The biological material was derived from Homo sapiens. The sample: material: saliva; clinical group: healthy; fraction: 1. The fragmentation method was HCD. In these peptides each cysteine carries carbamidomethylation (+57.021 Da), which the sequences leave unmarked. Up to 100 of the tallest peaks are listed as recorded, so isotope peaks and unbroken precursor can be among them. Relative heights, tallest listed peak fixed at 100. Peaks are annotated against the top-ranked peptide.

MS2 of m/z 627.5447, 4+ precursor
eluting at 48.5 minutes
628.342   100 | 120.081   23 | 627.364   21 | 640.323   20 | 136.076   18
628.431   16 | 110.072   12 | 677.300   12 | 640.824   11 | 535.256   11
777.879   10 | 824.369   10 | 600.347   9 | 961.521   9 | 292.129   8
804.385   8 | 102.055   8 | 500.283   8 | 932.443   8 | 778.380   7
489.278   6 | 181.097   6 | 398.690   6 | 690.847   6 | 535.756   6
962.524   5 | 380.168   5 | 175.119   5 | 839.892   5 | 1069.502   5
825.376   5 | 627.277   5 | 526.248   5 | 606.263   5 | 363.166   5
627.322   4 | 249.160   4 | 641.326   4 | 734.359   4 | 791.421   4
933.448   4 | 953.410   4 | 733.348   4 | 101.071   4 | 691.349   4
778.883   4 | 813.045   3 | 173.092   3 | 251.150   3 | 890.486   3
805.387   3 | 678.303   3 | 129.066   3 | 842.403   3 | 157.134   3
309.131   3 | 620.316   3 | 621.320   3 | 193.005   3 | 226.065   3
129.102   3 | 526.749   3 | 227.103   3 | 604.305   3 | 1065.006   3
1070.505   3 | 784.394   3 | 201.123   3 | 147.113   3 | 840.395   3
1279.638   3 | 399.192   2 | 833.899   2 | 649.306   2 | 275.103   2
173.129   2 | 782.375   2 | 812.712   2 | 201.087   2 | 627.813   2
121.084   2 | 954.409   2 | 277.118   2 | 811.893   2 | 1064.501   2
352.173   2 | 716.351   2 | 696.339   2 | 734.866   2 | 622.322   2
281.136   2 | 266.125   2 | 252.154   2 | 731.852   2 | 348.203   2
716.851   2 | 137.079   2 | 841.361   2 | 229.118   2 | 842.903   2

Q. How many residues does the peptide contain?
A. It has 24 residues.

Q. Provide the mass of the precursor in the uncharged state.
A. It is 2506.150 Da, since (m/z − 1.00728) × 4 gives that value.

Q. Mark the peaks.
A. y1 = 175.12; y4 = 489.28; y5 = 604.31; y6 = 733.35; y7 = 804.39; y8 = 932.44; y9 = 1069.50; y9++ = 535.26; y11 = 1279.64; y11++ = 640.32; y12++ = 690.85; y13++ = 734.36; y14++ = 777.88; y15++ = 842.40; y19++ = 1064.50; y23+++ = 812.71; b2 = 129.07; b5 = 380.17; b7 = 606.26; b8 = 677.30; b9 = 824.37; b10 = 953.41; y9-H2O++ = 526.25; a2 = 101.07; a5 = 352.17; a8 = 649.31; int(EA-CO) = 173.09; int(EA) = 201.09; int(PE) = 227.10; int(LH) = 251.15; int(HQ) = 266.13; int(FE) = 277.12; int(GGGH) = 309.13; int(PLH) = 348.20; immonium E = 102.06; immonium H = 110.07; immonium F = 120.08; immonium F isotope = 121.08; y9-H2O++ isotope = 526.75; y9++ isotope = 535.76; y11++ isotope = 640.82; y11++ 2nd isotope = 641.33; b8 isotope = 678.30; y12++ isotope = 691.35; y13++ isotope = 734.87; y14++ isotope = 778.38; y14++ 2nd isotope = 778.88; y7 isotope = 805.39; y23+++ isotope = 813.05; b9 isotope = 825.38; y15++ isotope = 842.90; y8 isotope = 933.45; b10 isotope = 954.41; y19++ isotope = 1065.01; y9 isotope = 1070.51

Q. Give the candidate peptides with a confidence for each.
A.
- AGGGHPEAFESSTPLHQAEDSQVR (prob. 0.99)

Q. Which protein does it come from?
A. Alpha-2-macroglobulin-like protein 1 (A2ML1, A8K2U0), residues 707 to 730.

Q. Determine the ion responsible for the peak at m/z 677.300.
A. m/z 677.300 is identified as b8, representing the first 8 residues (AGGGHPEA), charge 1+.